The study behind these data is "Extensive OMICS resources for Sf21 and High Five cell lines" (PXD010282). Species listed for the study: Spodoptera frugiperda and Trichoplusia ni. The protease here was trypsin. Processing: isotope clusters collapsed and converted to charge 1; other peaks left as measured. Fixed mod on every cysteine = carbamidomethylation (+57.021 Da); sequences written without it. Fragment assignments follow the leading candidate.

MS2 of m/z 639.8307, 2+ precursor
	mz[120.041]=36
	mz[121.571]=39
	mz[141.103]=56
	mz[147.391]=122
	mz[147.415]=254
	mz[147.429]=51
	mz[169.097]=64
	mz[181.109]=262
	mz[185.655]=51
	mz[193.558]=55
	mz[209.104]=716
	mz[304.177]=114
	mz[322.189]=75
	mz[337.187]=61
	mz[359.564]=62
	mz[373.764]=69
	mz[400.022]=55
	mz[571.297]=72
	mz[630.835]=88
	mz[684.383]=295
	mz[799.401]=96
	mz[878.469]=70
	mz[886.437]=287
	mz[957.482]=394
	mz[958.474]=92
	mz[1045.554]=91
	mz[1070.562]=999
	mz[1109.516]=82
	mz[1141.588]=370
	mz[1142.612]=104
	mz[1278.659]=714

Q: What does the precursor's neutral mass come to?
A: The value is 1277.647 Da, the product of (m/z − 1.00728) and 2.

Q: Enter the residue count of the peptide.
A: Residue count: 13.

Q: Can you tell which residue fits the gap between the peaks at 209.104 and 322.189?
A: The observed gap, 113.085, agrees with the residue mass of leucine or isoleucine (L/I), 113.084.

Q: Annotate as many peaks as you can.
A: y11 (1070.562), b2 (209.104), p (1278.659), y10 (957.482), y12 (1141.588), y7 (684.383), y9 (886.437), a2 (181.109), b3-18 (304.177), y8 (799.401), p-18^2 (630.835), b3 (322.189), y6 (571.297)

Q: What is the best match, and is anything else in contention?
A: HALASDLGPGANR (prob. 0.99)

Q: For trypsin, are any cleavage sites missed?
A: No missed cleavages.